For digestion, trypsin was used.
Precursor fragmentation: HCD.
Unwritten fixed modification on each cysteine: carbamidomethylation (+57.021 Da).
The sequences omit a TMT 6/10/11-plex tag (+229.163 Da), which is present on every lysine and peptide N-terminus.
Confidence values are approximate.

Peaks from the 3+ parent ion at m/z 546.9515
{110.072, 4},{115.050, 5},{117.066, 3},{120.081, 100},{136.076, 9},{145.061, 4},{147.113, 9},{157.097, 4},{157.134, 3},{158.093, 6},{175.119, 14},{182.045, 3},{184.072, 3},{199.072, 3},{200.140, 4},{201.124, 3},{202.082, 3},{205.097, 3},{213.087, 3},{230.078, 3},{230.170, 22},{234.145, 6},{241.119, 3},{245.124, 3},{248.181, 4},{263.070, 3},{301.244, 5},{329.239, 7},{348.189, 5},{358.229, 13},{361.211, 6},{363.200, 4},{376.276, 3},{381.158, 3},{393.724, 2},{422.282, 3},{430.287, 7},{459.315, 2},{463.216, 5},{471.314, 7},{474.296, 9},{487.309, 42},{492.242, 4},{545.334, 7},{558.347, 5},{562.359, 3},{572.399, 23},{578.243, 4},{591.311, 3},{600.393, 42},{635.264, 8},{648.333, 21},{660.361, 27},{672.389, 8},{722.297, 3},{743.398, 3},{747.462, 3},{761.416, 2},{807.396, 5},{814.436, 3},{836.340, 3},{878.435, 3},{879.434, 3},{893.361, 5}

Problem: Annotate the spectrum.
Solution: y1-NH3 (158.093), y1 (175.119), cleaved tag (230.170), y2-NH3 (245.124), b1 (361.211), y3 (363.200), b2 (474.296), y4 (492.242), b3 (545.334), y5 (591.311), y6 (648.333), b4 (660.361), b5-CH4SO (743.398), y7 (761.416), b5 (807.396), y8-H2O (814.436), b6 (878.435), b6 13C (879.434)

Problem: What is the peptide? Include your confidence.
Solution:
1. MLADM(ox)AIGVETSR	99%

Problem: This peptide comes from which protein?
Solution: Medium-chain specific acyl-CoA dehydrogenase, mitochondrial (Mcad, Q9VSA3), residues 318 to 330.

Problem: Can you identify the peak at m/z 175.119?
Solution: The ion observed at m/z 175.119 is y1. It represents the last residue (R), charge 1+.

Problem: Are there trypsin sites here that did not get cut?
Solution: There are none.

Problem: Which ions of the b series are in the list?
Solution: b1, b2, b3, b4, b5 and b6.